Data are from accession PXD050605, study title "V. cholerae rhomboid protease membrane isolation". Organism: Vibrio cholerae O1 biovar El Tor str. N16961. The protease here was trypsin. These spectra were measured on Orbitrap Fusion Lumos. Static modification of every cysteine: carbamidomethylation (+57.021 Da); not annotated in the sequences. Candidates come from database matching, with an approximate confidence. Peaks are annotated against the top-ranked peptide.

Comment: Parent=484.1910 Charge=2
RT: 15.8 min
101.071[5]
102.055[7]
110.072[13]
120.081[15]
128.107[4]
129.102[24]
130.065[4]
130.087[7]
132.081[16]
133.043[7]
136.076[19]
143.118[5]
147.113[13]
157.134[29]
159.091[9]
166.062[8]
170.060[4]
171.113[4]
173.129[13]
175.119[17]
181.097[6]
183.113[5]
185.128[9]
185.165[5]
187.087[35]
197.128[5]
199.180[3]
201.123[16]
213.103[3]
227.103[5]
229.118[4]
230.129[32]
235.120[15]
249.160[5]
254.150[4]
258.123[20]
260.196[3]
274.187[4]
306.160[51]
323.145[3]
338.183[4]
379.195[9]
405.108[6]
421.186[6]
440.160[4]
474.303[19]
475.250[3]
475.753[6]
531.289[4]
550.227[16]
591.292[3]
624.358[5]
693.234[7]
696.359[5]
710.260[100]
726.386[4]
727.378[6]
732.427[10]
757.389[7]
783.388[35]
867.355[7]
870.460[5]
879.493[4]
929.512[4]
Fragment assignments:
ion	m/z
y1	175.119
y2	306.160
y3	421.186
y4	550.227
y5	710.260
b2	258.123
y5-NH3	693.234
y6-NH3²⁺	440.160
a2	230.129
internal CED	405.108
imm(E)	102.055
imm(C(cam))	133.043
imm(W)	159.091
Suggested sequence: AWCEDMR - near certain
Chemical formula: C39H58N12O13S2
Precursor mass error: -1.4 ppm
Explained intensity: 38%
Protein match: Lipoprotein (VC_A0125, Q9KN40)
Residues: 24-30